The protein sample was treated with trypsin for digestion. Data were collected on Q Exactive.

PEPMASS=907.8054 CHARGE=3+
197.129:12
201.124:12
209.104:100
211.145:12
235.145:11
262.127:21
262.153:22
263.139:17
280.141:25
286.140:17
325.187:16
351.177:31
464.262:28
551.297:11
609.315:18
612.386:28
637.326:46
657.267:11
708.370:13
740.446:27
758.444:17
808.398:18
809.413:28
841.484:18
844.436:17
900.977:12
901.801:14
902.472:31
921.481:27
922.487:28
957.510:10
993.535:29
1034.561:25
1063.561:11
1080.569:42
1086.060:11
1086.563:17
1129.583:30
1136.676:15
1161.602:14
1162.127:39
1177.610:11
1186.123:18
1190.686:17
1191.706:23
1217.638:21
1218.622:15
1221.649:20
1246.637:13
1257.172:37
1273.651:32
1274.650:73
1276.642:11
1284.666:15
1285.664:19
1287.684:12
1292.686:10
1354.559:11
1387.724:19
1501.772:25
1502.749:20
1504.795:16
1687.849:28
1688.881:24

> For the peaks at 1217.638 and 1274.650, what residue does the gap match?
Subtraction gives 57.012, which matches the residue mass of glycine (G) (57.021).

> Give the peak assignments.
262.15 [y2], 708.37 [y6], 809.41 [y7], 922.49 [y8], 993.54 [y9], 1080.57 [y10], 1217.64 [y11], 609.32 [y11^2], 1274.65 [y12], 1387.72 [y13], 1501.77 [y14], 1687.85 [y15], 844.44 [y15^2], 900.98 [y16^2], 957.51 [y17^2], 1086.06 [y20^2], 1129.58 [y21^2], 1186.12 [y22^2], 1221.65 [y23^2], 1257.17 [y24^2], 1292.69 [y25^2], 209.10 [b2], 280.14 [b3], 351.18 [b4], 464.26 [b5], 551.30 [b6], 808.40 [b9], 921.48 [b10], 1034.56 [b11], 1504.80 [b15], 1063.56 [y10-NH3], 1177.61 [y22-NH3^2], 262.13 [b3-H2O], 901.80 [prec-H2O^3], 201.12 [internal-LS], 1086.56 [y20^2 M+1]

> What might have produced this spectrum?
HAAALSGEALIWNLGHSAITGFIESR, 99%